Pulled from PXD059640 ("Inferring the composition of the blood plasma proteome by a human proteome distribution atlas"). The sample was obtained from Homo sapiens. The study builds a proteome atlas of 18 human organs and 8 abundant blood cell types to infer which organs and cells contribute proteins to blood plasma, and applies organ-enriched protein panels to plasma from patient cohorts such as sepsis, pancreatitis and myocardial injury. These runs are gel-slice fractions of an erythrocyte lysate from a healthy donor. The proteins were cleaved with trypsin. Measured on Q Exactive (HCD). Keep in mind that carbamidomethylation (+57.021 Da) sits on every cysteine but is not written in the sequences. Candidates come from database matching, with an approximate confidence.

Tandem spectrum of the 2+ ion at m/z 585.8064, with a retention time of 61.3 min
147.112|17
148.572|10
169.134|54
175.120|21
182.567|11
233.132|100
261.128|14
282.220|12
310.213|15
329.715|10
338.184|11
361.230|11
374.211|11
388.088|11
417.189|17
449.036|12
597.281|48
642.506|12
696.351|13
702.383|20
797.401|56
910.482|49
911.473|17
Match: M(ox)LLTVYCVR
Match confidence: 85%
Competing matches: M(ox)LITVYCVR (15%)
The sequence fits with Ile and with Leu.
Modifications: oxidation on M1; Elemental formula: C51H87N13O14S2; Precursor error: +3.9 ppm; Explained intensity: 63%; Cleavages seen: 5 of 8; Observed mass: 1169.598 Da; Order not fixed by the main ion series: M1-L2, Y6-V8
Interpreted peaks (best match): {"233.132": "a2", "797.401": "y6", "910.482": "y7", "597.281": "y4", "175.120": "y1", "417.189": "y3-NH3", "310.213": "b3-CH4SO", "261.128": "b2", "696.351": "y5", "374.211": "b3"}